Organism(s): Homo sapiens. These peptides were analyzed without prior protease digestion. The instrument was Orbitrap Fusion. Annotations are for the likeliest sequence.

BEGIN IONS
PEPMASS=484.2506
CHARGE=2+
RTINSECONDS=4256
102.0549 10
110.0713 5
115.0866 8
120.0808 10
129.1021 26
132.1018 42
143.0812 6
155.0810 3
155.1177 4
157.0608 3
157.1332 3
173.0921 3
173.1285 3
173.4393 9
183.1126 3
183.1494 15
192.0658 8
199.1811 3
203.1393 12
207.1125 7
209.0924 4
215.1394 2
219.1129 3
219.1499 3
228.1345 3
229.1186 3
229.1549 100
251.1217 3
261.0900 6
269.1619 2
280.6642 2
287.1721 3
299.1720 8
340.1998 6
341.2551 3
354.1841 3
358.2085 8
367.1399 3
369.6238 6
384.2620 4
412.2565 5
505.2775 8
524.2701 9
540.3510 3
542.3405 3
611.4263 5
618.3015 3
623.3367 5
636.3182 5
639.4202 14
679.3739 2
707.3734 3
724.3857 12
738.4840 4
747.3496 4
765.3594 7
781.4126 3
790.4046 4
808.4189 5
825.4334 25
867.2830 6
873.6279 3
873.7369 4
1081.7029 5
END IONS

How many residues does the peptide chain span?
9 residues in total.

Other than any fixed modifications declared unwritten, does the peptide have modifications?
Negative.

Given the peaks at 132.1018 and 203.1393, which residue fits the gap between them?
The separation is 71.0375, consistent with alanine (A) at residue mass 71.0371.

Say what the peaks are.
y1 +L (132.1018); y2 +A (203.1393); b3 +GTK (287.1721); b4 +A (358.2085); b5 +F (505.2775); b6 +M (636.3182); b7 +E (765.3594); b3-H2O (269.1619); b4-H2O (340.1998); b6-H2O (618.3015); b7-H2O (747.3496); Imm-E (102.0549); Imm-F (120.0808)

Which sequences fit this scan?
GTKAFMEAL
How sure: 99%

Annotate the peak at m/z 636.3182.
The signal at m/z 636.3182 is annotated b6: the first 6 residues (GTKAFM), charge 1+.

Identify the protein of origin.
Heat shock protein HSP 90-alpha A2 (HSP90AA2P, Q14568), residues 114 to 122; number of other genes with the same peptide: 2.

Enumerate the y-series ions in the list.
y1 and y2.